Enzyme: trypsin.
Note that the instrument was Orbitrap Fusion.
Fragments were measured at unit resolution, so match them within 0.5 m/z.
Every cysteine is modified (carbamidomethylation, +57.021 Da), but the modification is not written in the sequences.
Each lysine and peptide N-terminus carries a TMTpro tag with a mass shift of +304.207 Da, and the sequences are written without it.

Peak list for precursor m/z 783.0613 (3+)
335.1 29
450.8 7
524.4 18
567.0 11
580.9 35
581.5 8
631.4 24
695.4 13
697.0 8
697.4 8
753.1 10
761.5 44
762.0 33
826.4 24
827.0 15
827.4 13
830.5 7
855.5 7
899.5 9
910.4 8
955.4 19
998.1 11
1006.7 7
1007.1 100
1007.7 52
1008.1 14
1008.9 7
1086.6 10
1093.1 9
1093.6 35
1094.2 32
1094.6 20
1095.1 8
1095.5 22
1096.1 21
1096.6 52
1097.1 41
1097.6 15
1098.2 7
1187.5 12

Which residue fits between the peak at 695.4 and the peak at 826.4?
The peaks are 131.0 apart, matching methionine (M) with residue mass 131.0.

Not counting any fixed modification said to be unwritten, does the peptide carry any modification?
No, none.

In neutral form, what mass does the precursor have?
Result 2346.162 Da; calc: (m/z − 1.00728) × 3.

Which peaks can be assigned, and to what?
y2	335.1
y6	695.4
y7	826.4
y8	955.4
y10	1187.5
b2++	450.8
b3++	524.4
b4++	580.9
b5++	631.4
b6++	697.0
b7++	761.5
b8++	827.0
b9++	855.5
b10++	899.5
b12++	1007.1
b12-H2O++	998.1

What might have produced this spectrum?
#1 KYFLTMEMGSTDCR	99%

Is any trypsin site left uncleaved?
1, located after K1.